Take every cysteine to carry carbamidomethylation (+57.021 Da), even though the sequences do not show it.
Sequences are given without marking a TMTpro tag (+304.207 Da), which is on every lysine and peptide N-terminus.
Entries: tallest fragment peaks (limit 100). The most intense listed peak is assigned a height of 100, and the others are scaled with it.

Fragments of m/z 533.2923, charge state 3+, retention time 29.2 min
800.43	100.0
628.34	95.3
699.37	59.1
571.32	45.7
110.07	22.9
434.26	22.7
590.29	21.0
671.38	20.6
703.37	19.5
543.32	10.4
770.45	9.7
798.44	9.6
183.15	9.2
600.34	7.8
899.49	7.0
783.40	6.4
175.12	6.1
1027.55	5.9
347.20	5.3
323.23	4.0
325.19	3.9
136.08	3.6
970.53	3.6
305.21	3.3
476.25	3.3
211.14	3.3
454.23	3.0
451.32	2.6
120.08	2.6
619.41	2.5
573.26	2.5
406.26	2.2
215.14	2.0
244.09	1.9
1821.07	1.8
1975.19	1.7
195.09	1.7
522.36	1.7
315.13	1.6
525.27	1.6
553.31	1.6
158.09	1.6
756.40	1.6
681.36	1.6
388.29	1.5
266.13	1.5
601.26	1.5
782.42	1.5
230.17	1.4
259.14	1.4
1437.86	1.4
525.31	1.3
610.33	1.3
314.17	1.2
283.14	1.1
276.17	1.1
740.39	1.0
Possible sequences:
  EHGAVPLNEATR (very high)
Mods: only the fixed ones | Theoretical neutral mass: 1596.8545 Da | Backbone bonds with an ion: 11 of 11 | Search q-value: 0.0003 | From protein: UBX domain-containing protein 2B (Ubxn2b, P0C627) | Precursor neutral mass: 1596.855 Da
Peak assignments:
110.07  imm(H)
158.09  y1-NH3
175.12  y1
183.15  internal PL-CO
195.09  internal HG
211.14  internal PL
244.09  internal NE
259.14  y2-NH3
266.13  internal HGA
276.17  y2
305.21  whole tag
315.13  internal NEA
325.19  internal PLN
347.20  y3
406.26  a1
434.26  b1
454.23  internal PLNE
476.25  y4
525.27  internal PLNEA
543.32  a2
553.31  b2-H2O
571.32  b2
573.26  y5-NH3
590.29  y5
600.34  a3
610.33  b3-H2O
628.34  b3
671.38  a4
681.36  b4-H2O
699.37  b4
703.37  y6
770.45  a5
782.42  y7-H2O
783.40  y7-NH3
798.44  b5
800.43  y7
899.49  y8
970.53  y9
1027.55  y10

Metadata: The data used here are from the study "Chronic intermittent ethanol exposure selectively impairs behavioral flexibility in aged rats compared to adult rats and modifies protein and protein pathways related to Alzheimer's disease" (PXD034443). The sample comes from Rattus norvegicus. Experimental condition: material: hippocampus; time: aged (70 weeks old at start); tmt mix: ethanol gavage and water gavage rats; fraction: 13. The protease here was trypsin. Measured on Q Exactive HF.